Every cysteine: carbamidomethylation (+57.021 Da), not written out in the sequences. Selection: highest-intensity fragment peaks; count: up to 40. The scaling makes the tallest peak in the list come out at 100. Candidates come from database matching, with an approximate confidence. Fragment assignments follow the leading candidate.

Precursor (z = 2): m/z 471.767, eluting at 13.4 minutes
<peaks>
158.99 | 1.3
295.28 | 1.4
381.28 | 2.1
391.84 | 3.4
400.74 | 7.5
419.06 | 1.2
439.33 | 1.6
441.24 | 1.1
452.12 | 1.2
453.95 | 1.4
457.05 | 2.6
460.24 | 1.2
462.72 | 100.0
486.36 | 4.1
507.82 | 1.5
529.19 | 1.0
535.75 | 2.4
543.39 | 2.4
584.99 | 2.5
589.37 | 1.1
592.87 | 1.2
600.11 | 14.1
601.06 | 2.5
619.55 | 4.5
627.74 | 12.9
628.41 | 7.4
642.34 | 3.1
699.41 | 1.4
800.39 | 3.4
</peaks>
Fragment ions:
| m/z | ion |
|---|---|
| 486.36 | y4 |
| 642.34 | y6 +GV |
| 800.39 | y8 +TG |
| 400.74 | y8^2 |
| 457.05 | b6 |
| 391.84 | y8-18^2 |
| 462.72 | precursor-18^2 |
Proposed peptide: AATGGVPIEK
Match probability: 99%
Elemental formula: C41H71N11O14
Theoretical neutral mass: 941.5182 Da
From protein: Acetyl-CoA decarbonylase/synthase complex subunit gamma (FXB42_03305, A0A5D0WUF0)
Organism: Acetobacterium wieringae
Measured neutral mass: 941.519 Da
Order taken from the database: T3-G4, G5-V6, P7-K10

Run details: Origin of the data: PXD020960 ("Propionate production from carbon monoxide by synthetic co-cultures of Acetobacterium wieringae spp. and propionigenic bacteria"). The study covers Acetobacterium wieringae and Anaerotignum neopropionicum DSM 3847. Digestion of the proteins employed trypsin. The peptide ions were fragmented by CID; the mass spectrometer was LTQ Orbitrap. Fragment tolerance: 0.5 m/z.